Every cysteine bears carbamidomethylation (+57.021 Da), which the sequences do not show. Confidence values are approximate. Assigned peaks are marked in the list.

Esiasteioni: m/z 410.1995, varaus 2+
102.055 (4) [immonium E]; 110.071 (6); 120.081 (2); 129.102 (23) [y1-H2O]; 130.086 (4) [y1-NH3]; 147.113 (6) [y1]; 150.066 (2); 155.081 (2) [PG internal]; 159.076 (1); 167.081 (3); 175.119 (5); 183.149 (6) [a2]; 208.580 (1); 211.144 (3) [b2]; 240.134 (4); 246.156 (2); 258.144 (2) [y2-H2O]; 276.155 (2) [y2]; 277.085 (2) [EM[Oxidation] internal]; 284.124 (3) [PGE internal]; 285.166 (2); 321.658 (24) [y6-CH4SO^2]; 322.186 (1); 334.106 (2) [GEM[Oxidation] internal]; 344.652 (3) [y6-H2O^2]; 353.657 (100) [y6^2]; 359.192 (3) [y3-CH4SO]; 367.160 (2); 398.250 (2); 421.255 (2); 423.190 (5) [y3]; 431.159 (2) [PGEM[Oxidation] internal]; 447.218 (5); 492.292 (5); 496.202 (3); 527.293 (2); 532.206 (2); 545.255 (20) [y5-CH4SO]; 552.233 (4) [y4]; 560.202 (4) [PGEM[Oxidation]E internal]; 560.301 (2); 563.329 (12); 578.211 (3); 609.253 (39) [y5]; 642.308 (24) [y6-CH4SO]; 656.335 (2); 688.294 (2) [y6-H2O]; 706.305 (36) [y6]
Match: LPGEM[Oxidation]EK (prob. 99%)
Share of listed intensity explained: 82% | Bonds covered: 6 of 6 | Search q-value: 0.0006 | Source protein: Lysophospholipase-like protein 1 (LYPLAL1, Q5VWZ2) | Taxon: Homo sapiens | Precursor neutral mass: 818.384 Da | Stretches of unproven order: none

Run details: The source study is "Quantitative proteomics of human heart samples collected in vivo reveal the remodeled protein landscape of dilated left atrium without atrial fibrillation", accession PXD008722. This sample is of Homo sapiens origin. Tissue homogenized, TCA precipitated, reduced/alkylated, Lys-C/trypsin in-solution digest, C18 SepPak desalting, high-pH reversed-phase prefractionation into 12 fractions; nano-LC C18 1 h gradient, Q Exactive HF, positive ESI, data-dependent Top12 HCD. Sample conditions: material: right atrium biopsy; clinical group: mitral valve regurgitation; fraction: 8. The digestion used trypsin. Acquired with HCD fragmentation.